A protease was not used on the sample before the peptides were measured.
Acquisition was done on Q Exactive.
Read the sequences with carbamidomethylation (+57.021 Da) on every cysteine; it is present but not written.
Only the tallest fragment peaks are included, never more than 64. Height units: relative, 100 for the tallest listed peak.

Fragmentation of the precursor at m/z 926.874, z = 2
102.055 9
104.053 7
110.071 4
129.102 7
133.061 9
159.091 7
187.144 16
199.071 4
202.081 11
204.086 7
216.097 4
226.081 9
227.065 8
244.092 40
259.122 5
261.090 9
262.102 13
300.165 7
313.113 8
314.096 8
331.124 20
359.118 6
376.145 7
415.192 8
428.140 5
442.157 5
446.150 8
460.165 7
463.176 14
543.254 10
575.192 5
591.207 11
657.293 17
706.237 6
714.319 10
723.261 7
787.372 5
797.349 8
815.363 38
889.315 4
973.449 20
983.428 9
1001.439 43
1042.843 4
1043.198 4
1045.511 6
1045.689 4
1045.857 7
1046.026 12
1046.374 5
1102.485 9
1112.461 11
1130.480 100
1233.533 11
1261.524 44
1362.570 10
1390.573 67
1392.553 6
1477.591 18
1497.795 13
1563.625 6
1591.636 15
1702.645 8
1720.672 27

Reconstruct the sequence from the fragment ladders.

The neutral mass of the precursor (m/z 926.874, 2+) is 1851.733 Da.

y series read C-terminus first; origin at water plus a proton (19.018):
y1 133.061: +114.043 = N
y2 262.102: +129.041 = E
y3 376.145: +114.043 = N
y4 463.176: +87.031 = S
y6 723.261: +260.085 = possibly E + M
From the last y ion up to MH+: 1129.48 = a gap (residues unknown)

Reading from the N-terminal end, the b series starts at a proton (1.007):
b2 300.165: +299.158 = possibly L/I + W
b3 415.192: +115.027 = D
b4 543.254: +128.062 = Q
b5 657.293: +114.039 = N
b6 714.319: +57.026 = G
b7 815.363: +101.044 = T
b8 1001.439: +186.076 = W
b9 1130.480: +129.041 = E
b10 1261.524: +131.044 = M
b11 1390.573: +129.049 = E
b12 1477.591: +87.018 = S
b13 1591.636: +114.045 = N
b14 1720.672: +129.036 = E
Spacing between the final b ion and MH+ minus water: 114.06 = N

Reading, N- to C-terminus: <299.158>DQNGTWEMESNEN (unresolved stretches are given as masses).

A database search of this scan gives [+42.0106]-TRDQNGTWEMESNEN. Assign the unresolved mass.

The gap of 299.158 is [+42.0106]-TR, calculated 299.159.
Whole peptide: calculated 1851.733 Da, measured 1851.733.

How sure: confident
Matched peaks: 102.055 (immonium E), 104.053 (immonium M), 133.061 (y1), 159.091 (immonium W), 202.081 (internal-SN), 244.092 (y2-H2O), 261.090 (internal-EM), 262.102 (y2), 300.165 (b2), 313.113 (internal-ESN-H2O), 331.124 (internal-ESN), 359.118 (y3-NH3), 376.145 (y3), 415.192 (b3), 446.150 (y4-NH3), 460.165 (internal-ESNE), 463.176 (y4), 543.254 (b4), 575.192 (y5-NH3), 657.293 (b5), 706.237 (y6-NH3), 714.319 (b6), 723.261 (y6), 787.372 (a7), 797.349 (b7-H2O), 815.363 (b7), 973.449 (a8), 983.428 (b8-H2O), 1001.439 (b8), 1102.485 (a9), 1112.461 (b9-H2O), 1130.480 (b9), 1233.533 (a10), 1261.524 (b10), 1362.570 (a11), 1390.573 (b11), 1477.591 (b12), 1591.636 (b13), 1720.672 (b14)